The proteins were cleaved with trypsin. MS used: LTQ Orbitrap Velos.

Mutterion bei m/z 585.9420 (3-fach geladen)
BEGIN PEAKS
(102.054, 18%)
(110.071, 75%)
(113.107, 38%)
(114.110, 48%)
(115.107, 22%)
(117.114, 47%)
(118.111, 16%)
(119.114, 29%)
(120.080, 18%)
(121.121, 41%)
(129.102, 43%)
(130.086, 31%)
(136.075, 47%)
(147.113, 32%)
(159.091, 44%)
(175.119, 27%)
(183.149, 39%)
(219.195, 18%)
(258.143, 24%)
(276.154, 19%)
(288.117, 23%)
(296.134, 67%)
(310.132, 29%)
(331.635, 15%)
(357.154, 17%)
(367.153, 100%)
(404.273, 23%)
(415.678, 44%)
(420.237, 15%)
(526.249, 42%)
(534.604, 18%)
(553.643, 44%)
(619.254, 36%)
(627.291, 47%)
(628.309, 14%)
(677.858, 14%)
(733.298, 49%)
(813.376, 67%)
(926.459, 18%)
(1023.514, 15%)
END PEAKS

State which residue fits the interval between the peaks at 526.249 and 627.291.
The separation is 101.042, consistent with threonine (T) at residue mass 101.048.

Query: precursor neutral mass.
1754.804 Da, obtained as 3 × (m/z − 1.00728).

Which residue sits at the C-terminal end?
K (lysine).

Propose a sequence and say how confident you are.
ASHEGHNPLWTSYEK
Confidence: near certain, 99%
Could also be: none

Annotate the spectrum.
- b7++, 367.153
- immonium H, 110.071
- b3, 296.134
- y6, 813.376
- b7, 733.298
- immonium Y, 136.075
- y5, 627.291
- b8++, 415.678
- immonium W, 159.091
- y1-H2O, 129.102
- y4, 526.249
- b6, 619.254
- y1, 147.113
- y1-NH3, 130.086
- b6++, 310.132
- y2-H2O, 258.143
- y2, 276.154
- immonium E, 102.054
- y7, 926.459
- y8, 1023.514

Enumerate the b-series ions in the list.
b3, b6, b7 and b8.

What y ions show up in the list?
y1, y2, y4, y5, y6, y7 and y8.

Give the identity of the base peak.
The identity of the m/z 367.153 peak is b7++: the first 7 residues (ASHEGHN), charge 2+.